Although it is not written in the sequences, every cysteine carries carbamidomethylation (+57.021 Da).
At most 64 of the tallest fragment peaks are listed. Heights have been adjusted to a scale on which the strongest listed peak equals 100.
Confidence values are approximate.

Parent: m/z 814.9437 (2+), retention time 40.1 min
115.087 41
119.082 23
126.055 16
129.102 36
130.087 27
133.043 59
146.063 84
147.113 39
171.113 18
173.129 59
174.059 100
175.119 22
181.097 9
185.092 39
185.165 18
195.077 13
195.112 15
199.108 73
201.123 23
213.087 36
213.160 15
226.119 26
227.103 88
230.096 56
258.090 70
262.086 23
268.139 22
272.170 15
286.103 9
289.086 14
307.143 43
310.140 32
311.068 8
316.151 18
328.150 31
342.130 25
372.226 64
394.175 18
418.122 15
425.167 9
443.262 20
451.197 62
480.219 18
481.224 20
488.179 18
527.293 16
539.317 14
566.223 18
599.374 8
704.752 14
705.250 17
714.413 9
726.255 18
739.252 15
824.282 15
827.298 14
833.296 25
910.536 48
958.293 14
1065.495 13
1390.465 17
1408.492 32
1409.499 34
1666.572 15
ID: SLDSTSQPVTGLAPQK
Chance of being right: 90%
Calculated mass: 1627.8417 Da
Precursor error: +19.1 ppm
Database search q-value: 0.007
Protein match: protein-tyrosine-phosphatase (PTPRZ1, A0ABI7W2L8)
Precursor neutral mass: 1627.873 Da
Order taken from the database: S1-L2, S4-Q7, P8-V9, T10-L12, P14-Q15
Peak identities:
| m/z | ion |
|---|---|
| 129.102 | y1-H2O |
| 130.087 | y1-NH3 |
| 147.113 | y1 |
| 173.129 | a2 |
| 201.123 | b2 |
| 316.151 | b3 |
| 372.226 | y3 |
| 443.262 | y4 |
| 539.317 | y5-NH3 |
| 714.413 | y7 |
| 910.536 | y9 |

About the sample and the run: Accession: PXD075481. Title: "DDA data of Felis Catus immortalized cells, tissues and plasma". The sample derives from Felis catus. Recorded for this sample: material: brain tissue; health: healthy. Proteins were proteolysed with trypsin. Spectra were recorded on Q Exactive HF using HCD fragmentation.